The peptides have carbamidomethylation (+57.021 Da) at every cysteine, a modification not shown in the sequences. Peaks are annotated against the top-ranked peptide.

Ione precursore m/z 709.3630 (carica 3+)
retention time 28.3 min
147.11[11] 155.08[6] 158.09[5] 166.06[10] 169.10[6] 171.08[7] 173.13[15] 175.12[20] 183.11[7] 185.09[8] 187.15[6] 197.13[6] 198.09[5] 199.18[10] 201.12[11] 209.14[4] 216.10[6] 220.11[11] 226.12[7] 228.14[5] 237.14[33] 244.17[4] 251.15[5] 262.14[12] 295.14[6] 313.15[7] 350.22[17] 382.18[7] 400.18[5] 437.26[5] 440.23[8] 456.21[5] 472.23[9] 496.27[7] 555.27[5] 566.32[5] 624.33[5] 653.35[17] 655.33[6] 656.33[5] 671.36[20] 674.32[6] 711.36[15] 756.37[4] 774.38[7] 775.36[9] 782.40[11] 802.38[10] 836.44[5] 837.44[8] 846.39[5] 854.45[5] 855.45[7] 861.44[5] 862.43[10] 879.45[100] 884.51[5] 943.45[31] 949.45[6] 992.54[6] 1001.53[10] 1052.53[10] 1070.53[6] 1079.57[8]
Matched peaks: y1-NH3 = 158.09, y1 = 175.12, a2 = 209.14, b2 = 237.14, PSQ-H2O internal = 295.14, PSQ internal = 313.15, b3 = 350.22, SPSQ internal = 400.18, b4 = 437.26, y8-CH4SO 2+ = 440.23, y8 2+ = 472.23, y4-CH4SO = 496.27, b5-H2O = 566.32, y5-CH4SO = 624.33, b6-H2O = 653.35, b6 = 671.36, b14-NH3 2+ = 711.36, y6 = 775.36, y7-CH4SO = 782.40, b8-H2O = 837.44, y7 = 846.39, b8 = 855.45, y8-CH4SO = 879.45, y8 = 943.45, y9-CH4SO = 992.54, b10-H2O = 1052.53, b10 = 1070.53, y10-CH4SO = 1079.57
Likeliest peptide: VHLSFSPSQSLPASQTHM(ox)R
Conf.: 99%
Formula: C91H144N28O29S | Theoretical neutral mass: 2125.0375 Da | Precursor mass error: +14.0 ppm | Matched intensity: 60% | Cleavages seen: 10 of 18 | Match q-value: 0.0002

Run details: Species listed for the study: Rattus norvegicus and Cavia porcellus. The sample: run type: fraction series; material: cochlea (whole tissue); health: healthy; extract: SDS-PAGE in-gel trypsin digest; fraction: gel slice 2. Peptides were produced with trypsin as the protease. The mass spectrometer used was Q Exactive, with HCD as the fragmentation method.